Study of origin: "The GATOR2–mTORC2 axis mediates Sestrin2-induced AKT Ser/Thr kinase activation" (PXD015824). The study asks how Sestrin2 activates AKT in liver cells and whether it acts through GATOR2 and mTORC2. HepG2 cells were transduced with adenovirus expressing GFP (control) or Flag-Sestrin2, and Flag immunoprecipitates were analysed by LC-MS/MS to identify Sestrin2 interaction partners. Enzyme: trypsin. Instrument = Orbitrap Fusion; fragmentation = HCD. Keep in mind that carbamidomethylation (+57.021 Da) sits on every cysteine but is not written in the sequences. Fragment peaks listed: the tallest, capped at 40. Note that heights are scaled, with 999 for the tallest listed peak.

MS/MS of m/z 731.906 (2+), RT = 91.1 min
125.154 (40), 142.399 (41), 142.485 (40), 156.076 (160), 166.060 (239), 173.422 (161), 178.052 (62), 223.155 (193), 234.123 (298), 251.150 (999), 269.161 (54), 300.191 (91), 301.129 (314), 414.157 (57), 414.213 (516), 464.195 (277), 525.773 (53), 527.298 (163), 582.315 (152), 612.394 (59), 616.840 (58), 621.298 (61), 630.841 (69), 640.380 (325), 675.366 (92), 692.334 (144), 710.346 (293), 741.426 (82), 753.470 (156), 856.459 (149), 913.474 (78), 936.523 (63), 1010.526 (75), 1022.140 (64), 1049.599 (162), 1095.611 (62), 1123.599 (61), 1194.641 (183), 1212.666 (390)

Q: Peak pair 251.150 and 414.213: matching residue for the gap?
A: Observed difference: 163.063. Matching residue: tyrosine (Y). Residue mass: 163.063.

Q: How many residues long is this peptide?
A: A total of 13 residues.

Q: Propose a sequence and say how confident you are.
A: LHYLLLHTDGPLA
Confidence in the match: confident

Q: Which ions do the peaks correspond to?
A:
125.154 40 ?
142.399 41 ?
142.485 40 ?
156.076 160 ?
166.060 239 ?
173.422 161 ?
178.052 62 ?
223.155 193 a2
234.123 298 ?
251.150 999 b2
269.161 54 ?
300.191 91 y3
301.129 314 internal HY
414.157 57 ?
414.213 516 b3
464.195 277 ?
525.773 53 ?
527.298 163 b4
582.315 152 b10²⁺
612.394 59 ?
616.840 58 ?
621.298 61 ?
630.841 69 b11²⁺
640.380 325 b5
675.366 92 y12²⁺
692.334 144 y7-H2O
710.346 293 y7
741.426 82 ?
753.470 156 b6
856.459 149 ?
913.474 78 ?
936.523 63 y9
1010.526 75 ?
1022.140 64 ?
1049.599 162 y10
1095.611 62 ?
1123.599 61 ?
1194.641 183 y11-H2O
1212.666 390 y11

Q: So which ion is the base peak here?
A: The signal at m/z 251.150 corresponds to b2, namely the first 2 residues (LH), charge 1+.

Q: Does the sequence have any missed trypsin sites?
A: The peptide contains none.